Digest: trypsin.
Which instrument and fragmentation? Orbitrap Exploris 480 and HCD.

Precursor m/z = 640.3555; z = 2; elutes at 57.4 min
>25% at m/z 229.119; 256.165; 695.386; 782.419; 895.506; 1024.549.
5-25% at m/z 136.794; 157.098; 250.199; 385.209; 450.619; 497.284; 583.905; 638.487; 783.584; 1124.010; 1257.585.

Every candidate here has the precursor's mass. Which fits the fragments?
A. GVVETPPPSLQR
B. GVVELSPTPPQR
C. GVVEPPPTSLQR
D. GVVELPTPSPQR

B; GVVELSPTPPQR. Count of matched b and y ions: 5 for A, 8 for B, 5 for C and 6 for D.

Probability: 99%
Interpreted peaks: 497.284 is y4 | 695.386 is y6 | 782.419 is y7 | 895.506 is y8 | 1024.549 is y9 | 157.098 is b2 | 256.165 is b3 | 385.209 is b4 | 229.119 is int. VE